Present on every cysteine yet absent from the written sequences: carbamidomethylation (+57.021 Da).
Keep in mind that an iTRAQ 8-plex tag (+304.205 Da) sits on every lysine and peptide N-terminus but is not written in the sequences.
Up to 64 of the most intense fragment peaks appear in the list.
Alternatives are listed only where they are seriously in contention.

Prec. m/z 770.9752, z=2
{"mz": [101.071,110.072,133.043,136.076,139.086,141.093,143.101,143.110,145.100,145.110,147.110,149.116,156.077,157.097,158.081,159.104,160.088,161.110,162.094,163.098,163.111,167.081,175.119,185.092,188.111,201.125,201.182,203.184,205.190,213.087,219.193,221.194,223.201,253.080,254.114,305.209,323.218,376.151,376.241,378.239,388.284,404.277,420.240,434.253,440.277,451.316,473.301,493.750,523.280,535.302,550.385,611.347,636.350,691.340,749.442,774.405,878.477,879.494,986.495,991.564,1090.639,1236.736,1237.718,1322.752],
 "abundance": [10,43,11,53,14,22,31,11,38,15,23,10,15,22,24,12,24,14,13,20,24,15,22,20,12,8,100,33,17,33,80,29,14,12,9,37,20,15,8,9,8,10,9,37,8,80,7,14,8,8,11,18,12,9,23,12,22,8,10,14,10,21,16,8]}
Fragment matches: y1 = 451.316, y2 = 550.385, b1 = 434.253, b2 = 535.302, b3 = 636.350, b4 = 749.442, b5 = 878.477, b6 = 991.564, b7 = 1090.639
Likeliest peptide: ETTIEIVK
Match confidence: confident
Modifications: only the fixed ones; Formula: C55[13C]14H121N15[15N]2O21; Monoisotopic mass: 1539.9333 Da; Share of listed intensity explained: 16%; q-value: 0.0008; Protein match: PDZ domain-containing protein (C7M84_024688, A0A423U0B1); Protein positions: 210-217

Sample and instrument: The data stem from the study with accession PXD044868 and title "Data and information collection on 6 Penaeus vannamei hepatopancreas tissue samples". This sample is of Penaeus vannamei origin. Digestion enzyme: trypsin. The instrument in this experiment was Q Exactive HF.